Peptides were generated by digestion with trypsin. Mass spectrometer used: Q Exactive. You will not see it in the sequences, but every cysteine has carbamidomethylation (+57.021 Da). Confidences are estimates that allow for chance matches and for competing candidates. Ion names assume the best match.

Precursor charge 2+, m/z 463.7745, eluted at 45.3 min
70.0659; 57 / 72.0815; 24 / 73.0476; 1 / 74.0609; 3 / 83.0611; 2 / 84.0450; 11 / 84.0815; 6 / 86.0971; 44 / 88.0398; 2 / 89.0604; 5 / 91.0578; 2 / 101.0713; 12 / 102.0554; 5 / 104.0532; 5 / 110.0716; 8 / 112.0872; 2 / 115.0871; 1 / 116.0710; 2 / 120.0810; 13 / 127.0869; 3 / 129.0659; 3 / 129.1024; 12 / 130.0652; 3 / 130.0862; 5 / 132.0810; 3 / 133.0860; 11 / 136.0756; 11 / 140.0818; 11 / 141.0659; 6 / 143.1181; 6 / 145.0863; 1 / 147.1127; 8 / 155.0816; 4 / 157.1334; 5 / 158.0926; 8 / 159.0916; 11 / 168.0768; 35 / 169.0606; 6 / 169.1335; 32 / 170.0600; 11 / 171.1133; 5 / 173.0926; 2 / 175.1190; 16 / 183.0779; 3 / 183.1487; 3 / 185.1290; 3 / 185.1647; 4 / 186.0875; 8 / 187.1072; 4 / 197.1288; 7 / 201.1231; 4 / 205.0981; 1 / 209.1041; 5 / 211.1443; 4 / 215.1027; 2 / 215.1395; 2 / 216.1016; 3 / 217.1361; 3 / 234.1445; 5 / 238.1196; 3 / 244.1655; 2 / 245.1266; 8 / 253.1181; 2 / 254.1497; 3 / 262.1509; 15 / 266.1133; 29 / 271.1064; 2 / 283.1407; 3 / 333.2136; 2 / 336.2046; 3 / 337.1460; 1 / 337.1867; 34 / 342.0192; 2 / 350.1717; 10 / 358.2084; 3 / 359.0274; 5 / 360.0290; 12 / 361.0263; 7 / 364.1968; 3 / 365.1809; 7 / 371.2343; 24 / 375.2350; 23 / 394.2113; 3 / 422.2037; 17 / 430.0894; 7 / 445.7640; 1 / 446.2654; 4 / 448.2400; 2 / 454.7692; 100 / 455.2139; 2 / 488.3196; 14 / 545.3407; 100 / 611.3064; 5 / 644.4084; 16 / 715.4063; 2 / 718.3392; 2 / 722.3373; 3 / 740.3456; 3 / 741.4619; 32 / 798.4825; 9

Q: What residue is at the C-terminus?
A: R = arginine.

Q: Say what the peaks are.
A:
precursor-H2O(2+) 454.7692
y5 545.3407
Imm-P 70.0659
Imm-L/I 86.0971
b2-H2O 168.0768
int(PV-CO) 169.1335
y7 741.4619
b3-NH3 266.1133
y7(2+) 371.2343
Imm-V 72.0815
y3 375.2350
b5-NH3 422.2037
y6 644.4084
y1 175.1190
y2 262.1509
y4 488.3196
a1 101.0713
Imm-Q-NH3 84.0450
y8 798.4825
a2 158.0926
b2 186.0875
y2-NH3 245.1266
b4-NH3 365.1809
int(PV) 197.1288
b2-NH3 169.0606
int(GL-CO) 143.1181
int(GL) 171.1133
int(IS) 201.1231
int(GP) 155.0816
int(GP-CO) 127.0869
b4-H2O 364.1968
int(GPV) 254.1497
y3-NH3 358.2084
b3 283.1407
Imm-R-NH3 112.0872

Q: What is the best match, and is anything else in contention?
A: QGPVGLISR [99%]